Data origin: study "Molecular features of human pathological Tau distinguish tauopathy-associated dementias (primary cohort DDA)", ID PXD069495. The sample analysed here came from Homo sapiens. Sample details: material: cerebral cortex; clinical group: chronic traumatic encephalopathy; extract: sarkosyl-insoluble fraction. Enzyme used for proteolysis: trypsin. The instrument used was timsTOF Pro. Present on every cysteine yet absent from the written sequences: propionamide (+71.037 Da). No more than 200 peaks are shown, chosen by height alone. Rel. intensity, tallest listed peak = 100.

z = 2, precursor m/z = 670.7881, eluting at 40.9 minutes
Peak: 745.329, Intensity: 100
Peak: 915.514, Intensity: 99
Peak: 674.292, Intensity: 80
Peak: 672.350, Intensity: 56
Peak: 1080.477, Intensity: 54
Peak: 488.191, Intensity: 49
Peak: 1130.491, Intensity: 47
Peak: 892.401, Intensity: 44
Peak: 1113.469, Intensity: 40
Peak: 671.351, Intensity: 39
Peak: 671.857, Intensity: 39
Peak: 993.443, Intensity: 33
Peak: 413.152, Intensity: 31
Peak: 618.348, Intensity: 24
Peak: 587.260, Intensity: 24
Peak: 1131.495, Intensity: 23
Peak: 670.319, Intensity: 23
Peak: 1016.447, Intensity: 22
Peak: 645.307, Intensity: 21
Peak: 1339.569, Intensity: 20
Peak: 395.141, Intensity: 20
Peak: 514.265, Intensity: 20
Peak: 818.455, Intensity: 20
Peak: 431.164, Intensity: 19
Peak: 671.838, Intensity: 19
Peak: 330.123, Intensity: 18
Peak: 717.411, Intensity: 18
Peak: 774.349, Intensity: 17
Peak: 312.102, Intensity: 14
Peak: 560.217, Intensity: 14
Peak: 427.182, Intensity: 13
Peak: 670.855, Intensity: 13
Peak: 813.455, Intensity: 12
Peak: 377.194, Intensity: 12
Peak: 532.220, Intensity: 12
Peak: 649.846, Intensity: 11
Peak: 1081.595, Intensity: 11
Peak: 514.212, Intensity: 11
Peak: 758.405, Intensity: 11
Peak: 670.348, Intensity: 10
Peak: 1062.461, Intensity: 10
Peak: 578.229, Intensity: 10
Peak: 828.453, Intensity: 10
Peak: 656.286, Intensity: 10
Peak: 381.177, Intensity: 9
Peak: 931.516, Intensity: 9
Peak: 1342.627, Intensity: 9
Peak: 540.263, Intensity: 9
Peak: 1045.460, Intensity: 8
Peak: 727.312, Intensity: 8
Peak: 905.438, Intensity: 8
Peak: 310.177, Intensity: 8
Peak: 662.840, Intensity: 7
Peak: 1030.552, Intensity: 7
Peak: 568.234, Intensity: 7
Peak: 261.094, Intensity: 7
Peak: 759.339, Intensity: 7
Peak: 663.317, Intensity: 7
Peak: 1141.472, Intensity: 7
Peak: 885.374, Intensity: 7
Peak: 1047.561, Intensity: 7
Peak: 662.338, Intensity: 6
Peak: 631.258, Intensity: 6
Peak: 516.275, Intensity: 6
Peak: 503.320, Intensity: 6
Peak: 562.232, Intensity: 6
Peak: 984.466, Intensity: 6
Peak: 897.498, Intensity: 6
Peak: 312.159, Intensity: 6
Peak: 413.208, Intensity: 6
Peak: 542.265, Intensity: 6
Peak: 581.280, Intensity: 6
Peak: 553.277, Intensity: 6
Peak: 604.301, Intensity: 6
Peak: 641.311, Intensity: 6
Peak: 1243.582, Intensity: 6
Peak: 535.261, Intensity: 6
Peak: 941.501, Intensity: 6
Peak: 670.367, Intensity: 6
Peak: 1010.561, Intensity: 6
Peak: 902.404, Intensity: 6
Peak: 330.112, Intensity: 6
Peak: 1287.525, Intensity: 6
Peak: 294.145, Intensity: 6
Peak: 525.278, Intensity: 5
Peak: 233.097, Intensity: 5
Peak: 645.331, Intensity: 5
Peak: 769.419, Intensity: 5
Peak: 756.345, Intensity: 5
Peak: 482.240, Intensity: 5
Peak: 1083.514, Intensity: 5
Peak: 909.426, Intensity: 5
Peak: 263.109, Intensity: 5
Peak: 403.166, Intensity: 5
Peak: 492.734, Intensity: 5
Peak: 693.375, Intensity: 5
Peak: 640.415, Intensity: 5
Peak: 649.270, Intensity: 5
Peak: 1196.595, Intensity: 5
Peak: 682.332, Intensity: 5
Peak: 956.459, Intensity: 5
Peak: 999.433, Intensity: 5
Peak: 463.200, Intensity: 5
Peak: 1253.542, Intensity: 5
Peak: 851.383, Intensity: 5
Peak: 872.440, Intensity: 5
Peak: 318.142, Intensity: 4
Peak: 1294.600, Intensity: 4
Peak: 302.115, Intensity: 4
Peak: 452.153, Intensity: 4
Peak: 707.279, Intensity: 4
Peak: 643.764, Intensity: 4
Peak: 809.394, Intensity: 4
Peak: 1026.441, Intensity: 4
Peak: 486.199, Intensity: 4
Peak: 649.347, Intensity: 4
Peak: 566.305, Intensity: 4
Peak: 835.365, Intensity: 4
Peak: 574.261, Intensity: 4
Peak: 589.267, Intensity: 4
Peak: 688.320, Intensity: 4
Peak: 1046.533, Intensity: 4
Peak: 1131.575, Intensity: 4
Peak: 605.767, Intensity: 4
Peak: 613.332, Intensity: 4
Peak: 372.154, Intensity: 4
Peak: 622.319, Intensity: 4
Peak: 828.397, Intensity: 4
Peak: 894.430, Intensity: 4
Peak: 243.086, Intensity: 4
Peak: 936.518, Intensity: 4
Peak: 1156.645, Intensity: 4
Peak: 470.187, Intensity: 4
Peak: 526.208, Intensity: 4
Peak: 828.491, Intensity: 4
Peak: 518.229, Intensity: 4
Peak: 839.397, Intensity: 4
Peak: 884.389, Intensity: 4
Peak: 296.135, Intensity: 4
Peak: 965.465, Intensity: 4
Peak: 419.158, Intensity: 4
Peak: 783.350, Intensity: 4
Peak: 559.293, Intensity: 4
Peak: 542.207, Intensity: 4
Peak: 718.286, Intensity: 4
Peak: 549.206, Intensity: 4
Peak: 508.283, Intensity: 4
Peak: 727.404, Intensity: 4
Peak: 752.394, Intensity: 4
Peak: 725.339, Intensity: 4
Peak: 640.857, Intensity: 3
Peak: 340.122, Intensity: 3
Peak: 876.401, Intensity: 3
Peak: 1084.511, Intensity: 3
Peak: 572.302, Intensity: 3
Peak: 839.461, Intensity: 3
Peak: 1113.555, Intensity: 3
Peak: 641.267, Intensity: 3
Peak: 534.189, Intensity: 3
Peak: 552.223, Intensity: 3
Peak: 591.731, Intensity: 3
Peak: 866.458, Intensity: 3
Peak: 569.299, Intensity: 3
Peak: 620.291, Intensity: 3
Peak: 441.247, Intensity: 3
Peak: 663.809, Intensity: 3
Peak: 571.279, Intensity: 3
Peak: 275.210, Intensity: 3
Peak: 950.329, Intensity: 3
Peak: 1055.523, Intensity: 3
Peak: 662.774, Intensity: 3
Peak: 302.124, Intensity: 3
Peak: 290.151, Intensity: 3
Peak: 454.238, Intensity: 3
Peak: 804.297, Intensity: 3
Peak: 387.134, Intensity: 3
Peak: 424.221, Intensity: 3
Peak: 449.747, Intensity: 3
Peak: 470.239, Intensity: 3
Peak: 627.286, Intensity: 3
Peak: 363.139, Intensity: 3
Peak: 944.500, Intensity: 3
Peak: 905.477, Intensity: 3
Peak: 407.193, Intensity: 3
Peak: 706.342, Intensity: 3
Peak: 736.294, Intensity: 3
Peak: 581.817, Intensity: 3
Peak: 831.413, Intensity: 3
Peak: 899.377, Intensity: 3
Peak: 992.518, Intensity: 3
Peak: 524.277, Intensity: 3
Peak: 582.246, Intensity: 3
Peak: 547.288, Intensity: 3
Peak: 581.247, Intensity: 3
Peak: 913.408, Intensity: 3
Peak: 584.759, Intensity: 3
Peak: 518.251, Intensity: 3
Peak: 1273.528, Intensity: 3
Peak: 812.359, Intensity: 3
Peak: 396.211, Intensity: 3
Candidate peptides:
1. EMSTFASVGTHC [99%]
Elemental formula: C55H85N15O20S2
Matched intensity: 28%
Bonds covered: 8 of 11
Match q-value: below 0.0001
Protein: Prosaposin receptor GPR37 (GPR37, O15354)
Protein's organism: Homo sapiens
Measured neutral mass: 1339.562 Da
Order not fixed by the main ion series: E1-M2, G9-T10, H11-C12
Peak identities: 233.097: a2; 296.135: int(GTH); 330.112: b3-H2O; 330.123: y2; 407.193: int(STFA); 488.191: y4; 578.229: b5-H2O; 587.260: y5; 649.270: b6-H2O; 656.286: y6-H2O; 674.292: y6; 727.312: y7-H2O; 736.294: b7-H2O; 745.329: y7; 835.365: b8-H2O; 892.401: y8; 993.443: y9; 1062.461: y10-H2O; 1080.477: y10; 1130.491: b11-H2O; 1131.495: b11-H2O iso1